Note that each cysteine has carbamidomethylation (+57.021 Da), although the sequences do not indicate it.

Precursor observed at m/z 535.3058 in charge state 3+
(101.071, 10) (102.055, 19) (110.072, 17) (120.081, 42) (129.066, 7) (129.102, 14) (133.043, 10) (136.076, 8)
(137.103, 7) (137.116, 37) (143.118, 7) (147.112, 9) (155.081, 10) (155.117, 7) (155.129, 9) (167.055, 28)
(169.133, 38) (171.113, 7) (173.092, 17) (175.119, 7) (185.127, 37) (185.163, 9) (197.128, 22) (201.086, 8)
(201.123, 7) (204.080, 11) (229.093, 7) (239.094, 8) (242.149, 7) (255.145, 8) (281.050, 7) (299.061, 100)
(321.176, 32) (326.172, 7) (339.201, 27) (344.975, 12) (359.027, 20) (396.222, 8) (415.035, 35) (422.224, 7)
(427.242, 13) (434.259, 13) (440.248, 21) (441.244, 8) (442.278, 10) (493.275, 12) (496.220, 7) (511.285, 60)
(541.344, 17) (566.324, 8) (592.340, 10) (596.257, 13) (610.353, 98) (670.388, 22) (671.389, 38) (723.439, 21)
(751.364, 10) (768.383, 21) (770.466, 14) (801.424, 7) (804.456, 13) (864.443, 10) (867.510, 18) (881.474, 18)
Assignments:
- 101.071: Q immonium
- 120.081: F immonium
- 185.127: y1
- 229.093: internal GGN
- 242.149: y2
- 339.201: y3
- 440.248: y4
- 441.244: b8(2+)
- 493.275: y5-18
- 511.285: y5
- 592.340: y6-18
- 610.353: y6
- 723.439: y7
- 751.364: b7-17
- 768.383: b7
- 864.443: b8-17
- 881.474: b8
Call: FK[Label:13C(6)15N(2)]QQGGNIIVATPGR[Label:13C(6)15N(4)] 99%
Elemental formula: C58[13C]12H116N16[15N]6O20
Precursor mass error: -0.3 ppm
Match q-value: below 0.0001
Precursor neutral mass: 1602.896 Da
Order not shown by the fragments: F1-N7

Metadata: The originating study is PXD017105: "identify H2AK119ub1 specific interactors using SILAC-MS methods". Sampled organism(s): Homo sapiens. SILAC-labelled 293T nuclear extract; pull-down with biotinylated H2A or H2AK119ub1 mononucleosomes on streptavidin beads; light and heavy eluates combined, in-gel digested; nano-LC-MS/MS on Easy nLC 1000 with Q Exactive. The sample: strain: HEK293T; material: nuclear extract pull-down; extract: mononucleosome pull-down, in-gel digest; bait: H2AK119ub1 mononucleosome and unmodified H2A mononucleosome mixed. The proteins were cleaved with trypsin. Note that the data were acquired on Q Exactive with HCD fragmentation.